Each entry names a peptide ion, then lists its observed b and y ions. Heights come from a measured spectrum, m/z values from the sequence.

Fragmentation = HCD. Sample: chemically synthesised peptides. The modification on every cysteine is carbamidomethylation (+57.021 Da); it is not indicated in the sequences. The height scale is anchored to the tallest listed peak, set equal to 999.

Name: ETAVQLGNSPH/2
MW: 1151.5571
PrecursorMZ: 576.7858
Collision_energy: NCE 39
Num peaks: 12
156.077 490 y(1)
231.098 110 b(2)
253.130 999 y(2)
302.135 200 b(3)
340.162 140 y(3)
401.203 30 b(4)
454.204 40 y(4)
511.226 220 y(5)
624.310 140 y(6)
752.369 30 y(7)
851.437 20 y(8)
922.474 10 y(9)

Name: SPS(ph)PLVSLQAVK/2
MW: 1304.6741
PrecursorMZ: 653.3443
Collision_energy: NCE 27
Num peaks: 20
147.113 190 y(1)
185.092 490 b(2)
246.181 90 y(2)
317.218 150 y(3)
352.090 240 b(3)
445.277 110 y(4)
477.803 300 y(9)^2+
558.361 100 y(5)
562.227 120 b(5)
609.828 390 y(11)^2+
645.393 999 y(6)
661.296 260 b(6)
744.461 849 y(7)
857.545 170 y(8)
861.412 20 b(8)
954.598 919 y(9)
989.470 40 b(9)
1060.507 80 b(10)
1121.597 140 y(10)
1159.576 50 b(11)

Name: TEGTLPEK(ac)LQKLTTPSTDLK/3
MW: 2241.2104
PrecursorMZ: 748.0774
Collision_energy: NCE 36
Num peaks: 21
147.113 310 y(1)
231.098 949 b(2)
260.197 579 y(2)
288.119 330 b(3)
375.224 150 y(3)
389.167 180 b(4)
476.271 190 y(4)
563.304 80 y(5)
660.356 999 y(6)
741.414 90 b(13)^2+
757.943 100 y(13)^2+
761.404 260 y(7)
822.464 40 y(14)^2+
862.452 430 y(8)
870.991 519 y(15)^2+
927.533 70 y(16)^2+
975.536 350 y(9)
1006.567 60 y(18)^2+
1103.631 270 y(10)
1231.689 200 y(11)
1344.773 120 y(12)

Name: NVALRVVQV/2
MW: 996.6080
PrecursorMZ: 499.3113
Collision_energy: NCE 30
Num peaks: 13
118.086 120 y(1)
214.119 270 b(2)
246.145 70 y(2)
285.156 70 b(3)
327.208 20 b(6)^2+
440.772 20 b(8)^2+
554.341 30 b(5)
600.383 60 y(5)
653.409 60 b(6)
713.467 180 y(6)
752.478 200 b(7)
784.504 999 y(7)
880.536 80 b(8)

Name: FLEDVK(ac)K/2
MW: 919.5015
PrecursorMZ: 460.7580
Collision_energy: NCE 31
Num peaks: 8
147.113 80 y(1)
261.160 200 b(2)
317.218 440 y(2)
387.224 10 y(6)^2+
416.287 220 y(3)
531.314 270 y(4)
660.356 999 y(5)
773.440 330 y(6)